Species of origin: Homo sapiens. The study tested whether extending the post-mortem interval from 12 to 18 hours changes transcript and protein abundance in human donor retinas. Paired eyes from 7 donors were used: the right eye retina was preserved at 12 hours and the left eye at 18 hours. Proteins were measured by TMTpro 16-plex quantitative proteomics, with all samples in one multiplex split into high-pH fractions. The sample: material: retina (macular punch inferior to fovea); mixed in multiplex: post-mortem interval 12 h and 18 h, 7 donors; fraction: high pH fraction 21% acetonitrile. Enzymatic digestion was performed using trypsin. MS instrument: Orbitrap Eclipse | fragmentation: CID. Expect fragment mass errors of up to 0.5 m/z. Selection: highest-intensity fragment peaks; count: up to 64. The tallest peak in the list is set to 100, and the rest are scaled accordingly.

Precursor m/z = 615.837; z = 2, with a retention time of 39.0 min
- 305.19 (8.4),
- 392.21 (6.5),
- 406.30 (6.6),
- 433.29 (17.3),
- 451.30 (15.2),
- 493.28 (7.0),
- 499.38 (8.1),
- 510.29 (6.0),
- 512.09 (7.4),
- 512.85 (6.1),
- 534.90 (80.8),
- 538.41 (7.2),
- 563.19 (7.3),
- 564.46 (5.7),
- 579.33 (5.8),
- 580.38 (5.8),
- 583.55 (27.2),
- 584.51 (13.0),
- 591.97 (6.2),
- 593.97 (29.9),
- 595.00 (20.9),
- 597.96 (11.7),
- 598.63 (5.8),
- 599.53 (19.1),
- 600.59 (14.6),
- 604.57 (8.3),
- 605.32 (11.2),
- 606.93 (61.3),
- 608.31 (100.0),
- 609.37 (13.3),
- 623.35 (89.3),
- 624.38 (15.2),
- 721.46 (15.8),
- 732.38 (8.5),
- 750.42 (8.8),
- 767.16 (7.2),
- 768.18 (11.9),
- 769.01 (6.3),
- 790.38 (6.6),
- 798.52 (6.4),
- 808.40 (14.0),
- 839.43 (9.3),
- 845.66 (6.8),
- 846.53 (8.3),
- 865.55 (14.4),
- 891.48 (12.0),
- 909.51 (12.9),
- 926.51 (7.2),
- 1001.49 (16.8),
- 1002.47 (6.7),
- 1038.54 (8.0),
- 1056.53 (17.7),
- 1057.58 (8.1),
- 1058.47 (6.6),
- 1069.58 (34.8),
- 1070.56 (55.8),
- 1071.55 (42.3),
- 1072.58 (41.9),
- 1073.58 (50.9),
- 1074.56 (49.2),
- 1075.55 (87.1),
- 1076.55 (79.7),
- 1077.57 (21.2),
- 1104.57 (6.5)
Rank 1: [TMTpro]-STDISTFR
ID confidence: high
Modified residues: a TMTpro tag on the N-terminus
Formula: C47[13C]7H88N12[15N]2O18
Calculated mass: 1229.6577 Da
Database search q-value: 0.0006
Species: Homo sapiens
Fragment assignments:
  510.29 y4+
  623.35 y5+ +I
  839.43 y7+ +TD
  392.21 b1+ +[TMTpro]-S
  608.31 b3+ +TD
  721.46 b4+ +I
  808.40 b5+ +S
  909.51 b6+ +T
  1056.53 b7+ +F
  305.19 y2-NH3+
  406.30 y3-NH3+
  605.32 y5-H2O+
  790.38 b5-H2O+
  891.48 b6-H2O+
  1038.54 b7-H2O+
  606.93 precursor-H2O++
  609.37 b3+ isotope
  624.38 y5+ isotope
  1057.58 b7+ isotope